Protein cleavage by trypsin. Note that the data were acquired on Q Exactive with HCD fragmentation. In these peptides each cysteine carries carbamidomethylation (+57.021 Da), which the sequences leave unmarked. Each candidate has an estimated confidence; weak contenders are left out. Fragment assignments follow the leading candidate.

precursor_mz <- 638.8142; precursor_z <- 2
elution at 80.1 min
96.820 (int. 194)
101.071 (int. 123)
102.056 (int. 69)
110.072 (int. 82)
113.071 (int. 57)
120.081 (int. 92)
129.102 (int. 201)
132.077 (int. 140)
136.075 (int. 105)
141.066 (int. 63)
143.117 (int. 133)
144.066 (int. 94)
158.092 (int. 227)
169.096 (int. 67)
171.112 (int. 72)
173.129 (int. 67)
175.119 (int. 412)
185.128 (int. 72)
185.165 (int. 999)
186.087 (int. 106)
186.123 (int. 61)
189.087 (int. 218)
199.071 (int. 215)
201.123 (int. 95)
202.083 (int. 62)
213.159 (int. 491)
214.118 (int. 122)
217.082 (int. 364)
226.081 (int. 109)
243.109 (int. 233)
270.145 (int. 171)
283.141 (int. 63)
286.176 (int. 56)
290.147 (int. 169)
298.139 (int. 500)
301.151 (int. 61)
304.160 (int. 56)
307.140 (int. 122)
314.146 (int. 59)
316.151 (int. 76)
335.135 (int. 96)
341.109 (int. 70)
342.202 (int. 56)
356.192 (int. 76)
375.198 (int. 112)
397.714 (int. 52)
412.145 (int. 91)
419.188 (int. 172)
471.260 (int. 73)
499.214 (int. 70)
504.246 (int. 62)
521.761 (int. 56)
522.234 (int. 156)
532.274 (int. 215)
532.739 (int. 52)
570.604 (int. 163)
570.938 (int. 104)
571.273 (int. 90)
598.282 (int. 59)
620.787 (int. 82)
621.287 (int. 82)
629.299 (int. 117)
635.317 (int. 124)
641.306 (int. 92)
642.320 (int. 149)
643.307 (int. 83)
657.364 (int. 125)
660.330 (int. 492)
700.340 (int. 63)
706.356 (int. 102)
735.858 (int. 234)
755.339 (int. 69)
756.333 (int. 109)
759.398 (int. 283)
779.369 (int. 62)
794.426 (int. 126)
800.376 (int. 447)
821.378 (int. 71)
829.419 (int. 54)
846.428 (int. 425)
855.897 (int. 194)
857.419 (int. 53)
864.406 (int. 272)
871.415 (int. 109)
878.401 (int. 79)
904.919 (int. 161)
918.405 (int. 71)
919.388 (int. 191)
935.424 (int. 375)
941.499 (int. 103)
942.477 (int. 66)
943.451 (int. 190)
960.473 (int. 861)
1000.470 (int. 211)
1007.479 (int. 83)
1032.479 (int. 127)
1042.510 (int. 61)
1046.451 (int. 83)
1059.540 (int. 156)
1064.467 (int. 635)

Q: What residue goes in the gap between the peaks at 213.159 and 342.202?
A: Subtraction gives 129.043, which matches the residue mass of glutamate (E) (129.043).

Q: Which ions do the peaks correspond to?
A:
E immonium: 102.056
y1-NH3: 158.092
y1: 175.119
a2: 185.165
b2: 213.159
y2: 304.160
b3: 342.202
y3: 375.198
y4: 522.234
y10++: 532.739
b6: 571.273
y5: 635.317
y6: 706.356
y7: 821.378
y8: 878.401
y9-NH3: 918.405
y9: 935.424
y10-CH4SO: 1000.470
y10-H2O: 1046.451
y10: 1064.467

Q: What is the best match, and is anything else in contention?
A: LVEGGDALM[Oxidation]AER
Assignment confidence: very strong, 99%
Likely interfering peptide: DTVNSVQLEDR/2 at m/z 638.31, with b2 217.082, y2 290.147, b3 316.151, y3 419.188, y4 532.274, y5 660.330, y6 759.398, y7 846.428, y8 960.473, y9 1059.540